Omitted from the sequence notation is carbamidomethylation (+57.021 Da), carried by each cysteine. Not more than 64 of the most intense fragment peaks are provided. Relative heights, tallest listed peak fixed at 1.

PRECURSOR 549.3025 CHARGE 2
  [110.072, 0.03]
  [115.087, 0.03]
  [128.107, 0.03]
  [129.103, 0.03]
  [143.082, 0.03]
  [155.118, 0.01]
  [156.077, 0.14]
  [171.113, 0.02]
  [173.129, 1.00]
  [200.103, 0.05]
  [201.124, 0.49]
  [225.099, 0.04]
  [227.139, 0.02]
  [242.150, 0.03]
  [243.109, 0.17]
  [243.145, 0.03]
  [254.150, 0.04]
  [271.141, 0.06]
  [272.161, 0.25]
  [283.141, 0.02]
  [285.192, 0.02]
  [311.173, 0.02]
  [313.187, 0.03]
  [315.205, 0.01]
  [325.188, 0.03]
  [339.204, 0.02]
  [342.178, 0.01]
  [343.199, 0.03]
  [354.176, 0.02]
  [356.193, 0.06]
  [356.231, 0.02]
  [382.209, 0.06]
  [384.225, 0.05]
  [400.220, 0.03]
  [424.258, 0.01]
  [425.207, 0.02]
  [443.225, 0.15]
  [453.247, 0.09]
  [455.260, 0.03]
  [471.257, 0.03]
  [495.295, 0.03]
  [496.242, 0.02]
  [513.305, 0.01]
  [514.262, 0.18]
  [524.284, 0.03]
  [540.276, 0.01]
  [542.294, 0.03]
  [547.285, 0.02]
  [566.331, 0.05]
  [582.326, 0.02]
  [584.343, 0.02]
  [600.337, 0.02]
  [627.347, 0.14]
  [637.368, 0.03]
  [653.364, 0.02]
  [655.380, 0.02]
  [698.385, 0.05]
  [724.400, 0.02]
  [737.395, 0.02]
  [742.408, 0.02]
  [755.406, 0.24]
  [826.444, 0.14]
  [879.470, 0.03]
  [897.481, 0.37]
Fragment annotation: 156.077 [y1+ +H]; 243.109 [y2+ +S]; 356.193 [y3+ +L]; 443.225 [y4+ +S]; 514.262 [y5+ +A]; 627.347 [y6+ +L]; 698.385 [y7+ +A]; 755.406 [y8+ +G]; 826.444 [y9+ +A]; 897.481 [y10+ +A]; 201.124 [b2+ +TV]; 272.161 [b3+ +A]; 343.199 [b4+ +A]; 400.220 [b5+ +G]; 471.257 [b6+ +A]; 584.343 [b7+ +L]; 655.380 [b8+ +A]; 742.408 [b9+ +S]; 225.099 [y2-H2O+]; 737.395 [y8-H2O+]; 879.470 [y10-H2O+]; 254.150 [b3-H2O+]; 325.188 [b4-H2O+]; 382.209 [b5-H2O+]; 453.247 [b6-H2O+]; 566.331 [b7-H2O+]; 637.368 [b8-H2O+]; 724.400 [b9-H2O+]; 173.129 [a2+]; 315.205 [a4+]; 115.087 [internal AA-CO]; 143.082 [internal AA]; 171.113 [internal VA]; 200.103 [internal AAG]; 242.150 [internal VAA]; 271.141 [internal AAGA]; 313.187 [internal AGAL]; 110.072 [Imm-H]
First choice: TVAAGALASLSH
P(correct): 99%
PTMs: none; Matched intensity: 88%; Bond coverage: 10 of 11; Organism: Homo sapiens; Precursor neutral mass: 1096.590 Da

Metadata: Organism: Homo sapiens. Peptide fragmentation: HCD.